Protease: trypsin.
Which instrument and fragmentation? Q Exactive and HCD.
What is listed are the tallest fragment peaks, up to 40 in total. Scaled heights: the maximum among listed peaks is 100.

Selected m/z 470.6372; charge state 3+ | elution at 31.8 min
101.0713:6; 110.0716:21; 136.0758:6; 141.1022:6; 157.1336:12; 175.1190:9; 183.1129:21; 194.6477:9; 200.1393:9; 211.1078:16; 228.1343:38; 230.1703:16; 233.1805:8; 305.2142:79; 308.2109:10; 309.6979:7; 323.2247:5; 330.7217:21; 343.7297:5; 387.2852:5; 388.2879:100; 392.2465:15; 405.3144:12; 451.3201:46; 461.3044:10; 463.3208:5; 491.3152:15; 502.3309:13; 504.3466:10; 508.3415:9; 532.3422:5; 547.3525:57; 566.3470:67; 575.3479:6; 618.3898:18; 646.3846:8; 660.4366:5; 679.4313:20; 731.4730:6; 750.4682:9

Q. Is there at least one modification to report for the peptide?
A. Yes. On the peptide: a TMTpro tag on K3 and a TMTpro tag on K7.

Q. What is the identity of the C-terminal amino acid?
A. Lysine, written K.

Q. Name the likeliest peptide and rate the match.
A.
  INK[TMTpro]ALDK[TMTpro] (prob. 0.98)

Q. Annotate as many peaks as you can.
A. y1 +K[TMTpro] 451.3201 | y2 +D 566.3470 | y3 +L 679.4313 | y4 +A 750.4682 | b2 +IN 228.1343 | b3 +K[TMTpro] 660.4366 | b3^2 330.7217 | b4 +A 731.4730 | b2-NH3 211.1078 | a2 200.1393 | internal NK[TMTpro]A 618.3898 | whole tag 305.2142

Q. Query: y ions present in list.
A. y1, y2, y3 and y4.